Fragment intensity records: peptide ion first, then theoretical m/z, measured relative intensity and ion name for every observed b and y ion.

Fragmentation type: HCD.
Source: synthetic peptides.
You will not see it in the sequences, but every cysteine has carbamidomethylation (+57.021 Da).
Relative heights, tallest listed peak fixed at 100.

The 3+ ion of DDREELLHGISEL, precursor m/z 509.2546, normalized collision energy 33
132.102 | 64 (y1)
231.061 | 1 (b2)
261.145 | 1 (y2)
323.127 | 1 (b5++)
348.177 | 1 (y3)
379.669 | 1 (b6++)
504.741 | 34 (b8++)
516.205 | 1 (b4)
518.282 | 2 (y5)
533.252 | 100 (b9++)
589.794 | 25 (b10++)
633.310 | 27 (b11++)
645.247 | 6 (b5)
697.831 | 20 (b12++)
758.332 | 7 (b6)
871.416 | 22 (b7)
1008.474 | 4 (b8)
1065.496 | 2 (b9)

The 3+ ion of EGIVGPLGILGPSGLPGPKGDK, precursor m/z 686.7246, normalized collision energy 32
147.113 | 3 (y1)
187.071 | 31 (b2)
262.140 | 1 (y2)
300.155 | 37 (b3)
319.161 | 8 (y3)
349.695 | 12 (y7++)
399.224 | 4 (b4)
406.237 | 1 (y8++)
434.748 | 1 (y9++)
447.256 | 1 (y4)
456.245 | 2 (b5)
526.790 | 14 (y11++)
544.309 | 8 (y5)
555.301 | 24 (y12++)
601.330 | 8 (y6)
611.843 | 18 (y13++)
666.382 | 1 (b7)
668.385 | 4 (y14++)
696.896 | 18 (y15++)
698.383 | 100 (y7)
723.404 | 5 (b8)
753.438 | 4 (y16++)
801.964 | 28 (y17++)
811.467 | 4 (y8)
830.475 | 47 (y18++)
836.488 | 5 (b9)
868.489 | 10 (y9)
880.009 | 16 (y19++)
949.572 | 2 (b10)
955.521 | 6 (y10)
956.531 | 2 (b21++)
1006.593 | 1 (b11)
1052.573 | 35 (y11)
1109.595 | 64 (y12)
1222.679 | 36 (y13)
1247.699 | 1 (b14)
1335.763 | 4 (y14)
1392.785 | 8 (y15)
1505.869 | 1 (y16)

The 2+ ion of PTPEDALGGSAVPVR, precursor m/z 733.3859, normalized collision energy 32
175.119 | 16 (y1)
199.108 | 35 (b2)
371.240 | 42 (y3)
425.203 | 3 (b4)
470.309 | 6 (y4)
540.230 | 5 (b5)
541.346 | 7 (y5)
628.378 | 7 (y6)
634.336 | 89 (y13++)
684.859 | 10 (y14++)
685.399 | 20 (y7)
742.421 | 100 (y8)
781.373 | 2 (b8)
855.505 | 36 (y9)
926.542 | 21 (y10)
1041.569 | 29 (y11)
1095.532 | 2 (b12)
1170.611 | 11 (y12)
1267.664 | 39 (y13)
1368.712 | 3 (y14)

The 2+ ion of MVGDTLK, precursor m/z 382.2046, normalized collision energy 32
147.113 | 59 (y1)
231.116 | 13 (b2)
260.197 | 40 (y2)
361.245 | 43 (y3)
476.271 | 18 (y4)
533.293 | 100 (y5)
632.361 | 52 (y6)

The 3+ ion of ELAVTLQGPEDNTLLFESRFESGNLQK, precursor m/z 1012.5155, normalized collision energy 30
147.113 | 6 (y1)
243.134 | 56 (b2)
275.171 | 11 (y2)
314.171 | 91 (b3)
388.255 | 9 (y3)
413.239 | 24 (b4)
502.298 | 2 (y4)
514.287 | 21 (b5)
559.320 | 7 (y5)
627.371 | 12 (b6)
646.352 | 21 (y6)
721.357 | 3 (y12++)
755.430 | 4 (b7)
812.451 | 7 (b8)
834.441 | 3 (y14++)
884.965 | 3 (y15++)
922.463 | 3 (y8)
941.987 | 16 (y16++)
999.500 | 7 (y17++)
1112.548 | 49 (y19++)
1141.058 | 100 (y20++)
1165.596 | 15 (y10)
1205.088 | 19 (y21++)
1261.630 | 20 (y22++)
1294.639 | 8 (y11)
1312.154 | 19 (y23++)
1441.707 | 15 (y12)
1554.791 | 8 (y13)

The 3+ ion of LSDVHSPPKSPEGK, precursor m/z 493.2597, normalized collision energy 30
147.113 | 12 (y1)
201.123 | 18 (b2)
204.134 | 22 (y2)
316.150 | 5 (b3)
420.235 | 10 (y8++)
430.230 | 14 (y4)
463.751 | 8 (y9++)
481.259 | 3 (b9++)
517.262 | 17 (y5)
532.280 | 22 (y10++)
581.814 | 15 (y11++)
637.822 | 5 (b12++)
639.328 | 43 (y12++)
666.333 | 4 (b13++)
682.844 | 100 (y13++)
742.409 | 5 (y7)
839.462 | 33 (y8)
926.494 | 15 (y9)

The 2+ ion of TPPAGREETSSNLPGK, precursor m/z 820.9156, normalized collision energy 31
147.113 | 5 (y1)
199.108 | 6 (b2)
204.134 | 7 (y2)
301.187 | 100 (y3)
414.271 | 5 (y4)
614.284 | 16 (b12++)
615.346 | 4 (y6)
670.826 | 4 (b13++)
721.865 | 5 (y14++)
838.405 | 4 (b8)
1227.560 | 13 (b12)
1340.644 | 34 (b13)

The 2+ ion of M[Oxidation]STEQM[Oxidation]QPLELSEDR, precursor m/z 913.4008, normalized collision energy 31
175.119 | 11 (y1)
235.075 | 19 (b2)
290.146 | 10 (y2)
336.122 | 2 (b3)
419.188 | 5 (y3)
465.165 | 3 (b4)
506.221 | 28 (y4)
593.224 | 7 (b5)
619.305 | 25 (y5)
681.322 | 2 (y11++)
740.259 | 2 (b6)
748.347 | 19 (y6)
796.367 | 2 (y13++)
861.431 | 3 (y7)
868.318 | 2 (b7)
958.484 | 100 (y8)
1086.543 | 26 (y9)
1233.578 | 14 (y10)
1361.637 | 8 (y11)
1490.679 | 3 (y12)

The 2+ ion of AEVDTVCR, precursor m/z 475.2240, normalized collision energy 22
175.119 | 3 (y1)
201.087 | 82 (b2)
300.155 | 14 (b3)
335.150 | 9 (y2)
375.184 | 20 (y6++)
415.182 | 5 (b4)
434.218 | 11 (y3)
439.705 | 3 (y7++)
516.230 | 4 (b5)
535.266 | 22 (y4)
615.298 | 1 (b6)
650.293 | 68 (y5)
749.361 | 100 (y6)
878.404 | 1 (y7)

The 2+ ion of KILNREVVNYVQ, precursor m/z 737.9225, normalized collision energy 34
147.076 | 100 (y1)
242.186 | 5 (b2)
246.145 | 47 (y2)
355.270 | 3 (b3)
377.732 | 5 (b6++)
409.208 | 4 (y3)
427.266 | 12 (b7++)
476.801 | 21 (b8++)
523.251 | 2 (y4)
533.822 | 71 (b9++)
615.354 | 56 (b10++)
622.320 | 1 (y5)
625.414 | 5 (b5)
664.888 | 10 (b11++)
754.457 | 10 (b6)
853.525 | 20 (b7)
952.594 | 25 (b8)
1006.532 | 2 (y8)
1066.637 | 46 (b9)
1120.575 | 5 (y9)
1229.700 | 25 (b10)
1233.659 | 16 (y10)
1328.769 | 11 (b11)
1346.743 | 4 (y11)